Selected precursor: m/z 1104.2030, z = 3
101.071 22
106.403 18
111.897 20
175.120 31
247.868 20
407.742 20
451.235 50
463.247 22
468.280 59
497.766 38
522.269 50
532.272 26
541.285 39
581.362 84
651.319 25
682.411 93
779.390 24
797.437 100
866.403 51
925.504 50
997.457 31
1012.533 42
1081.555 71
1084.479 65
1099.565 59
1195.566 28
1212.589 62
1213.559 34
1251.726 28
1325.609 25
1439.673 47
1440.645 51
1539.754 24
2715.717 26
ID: (tmtpro)-YLTDQSSLASDAESVNLQSMSQEAFER
Reliability: secure, 99%
Mods: a TMTpro tag on the N-terminus
Formula: C133[13C]7H221N35[15N]2O53S
Precursor error: +7.2 ppm
Bond coverage: 16 of 26
Source protein: Multiple PDZ domain protein (Mpdz, Q8VBX6)
Protein positions: 969-995
Order not shown by the fragments: L8-V15, L17-Q18, S21-Q22, F25-E26
Assignments: {"imm Q": 101.071, "y1": 175.120, "y3": 451.235, "b1": 468.280, "y4": 522.269, "b2": 581.362, "y5": 651.319, "b3": 682.411, "b4": 797.437, "y7": 866.403, "b5": 925.504, "y8": 997.457, "b6": 1012.533, "b7-H2O": 1081.555, "y9": 1084.479, "b7": 1099.565, "y11": 1325.609, "y12": 1439.673, "b12-NH3": 1539.754}

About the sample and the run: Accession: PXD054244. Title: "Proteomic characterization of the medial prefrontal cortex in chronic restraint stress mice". Sample species: Mus musculus. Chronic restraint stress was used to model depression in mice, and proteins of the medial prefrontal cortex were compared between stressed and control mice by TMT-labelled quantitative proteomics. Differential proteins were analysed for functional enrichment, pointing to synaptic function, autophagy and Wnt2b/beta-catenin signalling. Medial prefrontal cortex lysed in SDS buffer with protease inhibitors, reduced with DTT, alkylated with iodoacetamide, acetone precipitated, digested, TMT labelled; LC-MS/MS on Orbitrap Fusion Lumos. Sample conditions: material: medial prefrontal cortex. Enzymatic digestion was performed using trypsin. Instrument: Orbitrap Fusion Lumos.